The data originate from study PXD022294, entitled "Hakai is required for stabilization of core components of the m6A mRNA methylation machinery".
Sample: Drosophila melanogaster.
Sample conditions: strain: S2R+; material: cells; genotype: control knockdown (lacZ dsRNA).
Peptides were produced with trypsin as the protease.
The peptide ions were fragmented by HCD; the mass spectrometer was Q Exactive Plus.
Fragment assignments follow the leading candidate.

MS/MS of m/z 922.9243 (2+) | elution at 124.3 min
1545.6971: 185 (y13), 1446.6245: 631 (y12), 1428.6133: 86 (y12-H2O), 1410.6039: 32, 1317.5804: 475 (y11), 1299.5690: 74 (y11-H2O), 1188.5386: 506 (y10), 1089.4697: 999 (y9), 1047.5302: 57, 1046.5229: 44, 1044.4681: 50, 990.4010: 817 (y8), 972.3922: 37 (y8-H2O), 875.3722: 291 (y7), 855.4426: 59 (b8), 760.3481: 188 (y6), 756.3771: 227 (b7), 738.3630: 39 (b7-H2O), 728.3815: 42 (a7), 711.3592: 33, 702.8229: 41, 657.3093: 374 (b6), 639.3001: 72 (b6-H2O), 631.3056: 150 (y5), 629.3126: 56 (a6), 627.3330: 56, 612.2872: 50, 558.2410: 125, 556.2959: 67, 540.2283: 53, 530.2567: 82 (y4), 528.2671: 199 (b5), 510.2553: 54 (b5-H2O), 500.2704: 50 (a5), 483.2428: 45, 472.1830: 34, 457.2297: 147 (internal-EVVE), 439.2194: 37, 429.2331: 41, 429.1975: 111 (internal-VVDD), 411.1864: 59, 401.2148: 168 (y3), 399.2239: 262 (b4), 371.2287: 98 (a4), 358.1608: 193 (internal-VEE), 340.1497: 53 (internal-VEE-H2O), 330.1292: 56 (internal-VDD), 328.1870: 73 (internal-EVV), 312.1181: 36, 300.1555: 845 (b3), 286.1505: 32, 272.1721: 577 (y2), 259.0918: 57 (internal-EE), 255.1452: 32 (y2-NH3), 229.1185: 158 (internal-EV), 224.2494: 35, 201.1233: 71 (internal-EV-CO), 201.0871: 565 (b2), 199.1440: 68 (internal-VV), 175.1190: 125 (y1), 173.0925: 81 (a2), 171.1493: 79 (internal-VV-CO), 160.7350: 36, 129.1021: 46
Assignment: AEVVEEVVDDETEEPR
Chance of being right: 0.99
Not ruled out: nothing close
PTMs: none; Formula: C76H121N19O34; Monoisotopic mass: 1843.8323 Da; Backbone bonds with an ion: 14 of 15; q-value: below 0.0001; Organism: Drosophila melanogaster; Precursor neutral mass: 1843.834 Da; Residues the ladder does not order: A1-E2